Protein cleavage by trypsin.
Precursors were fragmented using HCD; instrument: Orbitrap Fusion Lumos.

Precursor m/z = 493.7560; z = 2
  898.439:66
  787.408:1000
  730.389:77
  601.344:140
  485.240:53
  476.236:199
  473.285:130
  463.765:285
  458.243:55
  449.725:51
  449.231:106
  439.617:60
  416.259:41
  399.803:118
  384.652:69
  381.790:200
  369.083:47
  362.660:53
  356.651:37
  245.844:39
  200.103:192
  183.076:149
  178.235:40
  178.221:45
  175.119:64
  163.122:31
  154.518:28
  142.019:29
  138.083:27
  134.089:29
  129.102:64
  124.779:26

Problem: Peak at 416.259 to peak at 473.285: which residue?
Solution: The separation is 57.026, consistent with glycine (G) at residue mass 57.021.

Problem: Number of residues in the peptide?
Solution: Its length is 9 residues.

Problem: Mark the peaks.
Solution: y7 (787.41), b2 (200.10), b2-NH3 (183.08), y5 (601.34), y4 (473.29), y8-H2O(2+) (449.23), y6 (730.39), y8-NH3 (898.44), y1 (175.12), y8(2+) (458.24), parent-NH3(2+) (485.24), y8-NH3(2+) (449.73), y3 (416.26)

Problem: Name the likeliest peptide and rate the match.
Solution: AQGEQGLQR
Conf.: almost certain, 99%

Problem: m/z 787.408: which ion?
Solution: m/z 787.408 corresponds to y7, i.e. the last 7 residues (GEQGLQR), charge 1+.

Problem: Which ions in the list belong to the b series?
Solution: b2.

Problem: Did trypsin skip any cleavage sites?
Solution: No, none.